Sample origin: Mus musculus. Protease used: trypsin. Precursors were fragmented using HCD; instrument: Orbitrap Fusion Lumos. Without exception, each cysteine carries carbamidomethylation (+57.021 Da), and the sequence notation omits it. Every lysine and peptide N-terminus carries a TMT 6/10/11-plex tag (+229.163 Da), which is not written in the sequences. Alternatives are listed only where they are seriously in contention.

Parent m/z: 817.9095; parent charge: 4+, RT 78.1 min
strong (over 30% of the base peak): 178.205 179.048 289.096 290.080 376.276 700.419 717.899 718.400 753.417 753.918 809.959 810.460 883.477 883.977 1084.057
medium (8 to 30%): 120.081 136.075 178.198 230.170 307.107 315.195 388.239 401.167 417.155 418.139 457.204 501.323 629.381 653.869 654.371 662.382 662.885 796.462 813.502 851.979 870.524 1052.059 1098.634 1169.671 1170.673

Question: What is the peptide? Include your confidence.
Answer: SALQAIGVEAHQAIM[+15.9949]IGDDIVGDVGGAQQC (99%)

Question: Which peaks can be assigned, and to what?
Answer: 179.048: y1, 230.170: cleaved tag, 289.096: y2-H2O, 290.080: y2-NH3, 307.107: y2, 388.239: b2, 401.167: int IGDD, 417.155: y3-H2O, 418.139: y3-NH3, 501.323: b3, 629.381: b4, 653.869: b11^2, 654.371: b11^2 isotope, 700.419: b5, 717.899: b12^2, 718.400: b12^2 isotope, 753.417: b13^2, 753.918: b13^2 isotope, 809.959: b14^2, 813.502: b6, 870.524: b7, 883.477: b15^2, 883.977: b15^2 isotope, 1098.634: b9, 1169.671: b10, 1170.673: b10 isotope

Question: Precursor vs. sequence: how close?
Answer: Computed m/z 817.9089, giving +0.7 ppm error.

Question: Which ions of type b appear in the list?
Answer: b2, b3, b4, b5, b6, b7, b9, b10, b11, b12, b13, b14 and b15.

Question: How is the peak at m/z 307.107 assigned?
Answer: Peak m/z 307.107 -> y2: the last 2 residues (QC), charge 1+.

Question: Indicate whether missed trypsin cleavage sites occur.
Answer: No.